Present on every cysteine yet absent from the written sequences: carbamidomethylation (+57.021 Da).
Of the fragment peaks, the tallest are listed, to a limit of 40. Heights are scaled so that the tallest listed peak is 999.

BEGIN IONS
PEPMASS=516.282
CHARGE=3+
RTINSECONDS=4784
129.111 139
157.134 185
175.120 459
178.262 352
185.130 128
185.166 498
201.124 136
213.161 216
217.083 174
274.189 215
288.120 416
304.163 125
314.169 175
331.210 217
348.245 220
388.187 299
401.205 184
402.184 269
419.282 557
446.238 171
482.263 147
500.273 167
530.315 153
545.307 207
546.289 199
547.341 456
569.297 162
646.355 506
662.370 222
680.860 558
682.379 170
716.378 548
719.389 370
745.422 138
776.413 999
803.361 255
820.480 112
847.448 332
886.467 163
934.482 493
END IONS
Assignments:
175.12 → y1
304.16 → y2
546.29 → y4
680.86 → y11++
716.38 → y12++
185.13 → b2
886.47 → b8
157.13 → a2
Interpretation: IATSRDELILEER via the M+2 peak
Confidence in the match: very likely
Modified residues: none
Chemical formula: C65H113N19O24
Calculated mass: 1543.8206 Da
Intensity explained: 21%
Bond coverage: 6 of 12
Source protein: DNA-directed RNA polymerase subunit beta' (rpoC, Q2K9M3)
Protein positions: 1366-1378
Organism: Rhizobium etli
Measured neutral mass: 1545.824 Da (M+2 peak)
Residues whose order the peaks leave open: T3-L8, L10-E11

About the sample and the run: Organism: Rhizobium etli CFN 42. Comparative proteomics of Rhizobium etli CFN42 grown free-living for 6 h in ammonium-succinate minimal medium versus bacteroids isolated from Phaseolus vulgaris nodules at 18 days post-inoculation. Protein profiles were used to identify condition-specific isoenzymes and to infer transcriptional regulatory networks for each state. The proteins were cleaved with trypsin. Fragmentation was carried out by HCD, with LTQ as the instrument.